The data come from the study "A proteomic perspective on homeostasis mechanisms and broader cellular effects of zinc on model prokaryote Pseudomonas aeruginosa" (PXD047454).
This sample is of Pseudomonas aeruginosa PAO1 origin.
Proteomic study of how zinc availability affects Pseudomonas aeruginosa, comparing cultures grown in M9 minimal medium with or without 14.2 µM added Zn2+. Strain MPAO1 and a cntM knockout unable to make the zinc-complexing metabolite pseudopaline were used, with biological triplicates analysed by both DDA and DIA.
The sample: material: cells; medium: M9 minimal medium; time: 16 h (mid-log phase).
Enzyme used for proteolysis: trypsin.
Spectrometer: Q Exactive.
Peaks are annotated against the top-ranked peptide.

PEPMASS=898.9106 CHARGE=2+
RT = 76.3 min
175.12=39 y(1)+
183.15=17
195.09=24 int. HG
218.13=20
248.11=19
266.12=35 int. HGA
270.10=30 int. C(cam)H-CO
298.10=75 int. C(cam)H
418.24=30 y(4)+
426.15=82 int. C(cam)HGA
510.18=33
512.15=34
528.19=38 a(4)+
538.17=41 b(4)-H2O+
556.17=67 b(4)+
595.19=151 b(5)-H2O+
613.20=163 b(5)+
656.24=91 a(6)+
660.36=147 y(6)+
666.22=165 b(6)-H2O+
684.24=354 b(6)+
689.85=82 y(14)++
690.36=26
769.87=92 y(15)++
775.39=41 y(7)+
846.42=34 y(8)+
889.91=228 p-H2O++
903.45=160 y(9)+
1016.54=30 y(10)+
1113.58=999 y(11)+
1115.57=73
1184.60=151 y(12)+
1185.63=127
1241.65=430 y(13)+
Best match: EEC(cam)HGAPLGADEIAATR
Conf.: 99%
Chemical formula: C73H117N23O28S
Precursor mass error: -5.2 ppm
Intensity explained: 92%
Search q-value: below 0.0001
Protein match: Transketolase (tktA, Q9I5Y8)
Protein positions: 257-273
Species: Pseudomonas aeruginosa
Measured neutral mass: 1795.807 Da
Order not shown by the fragments: E12-I13, A14-T16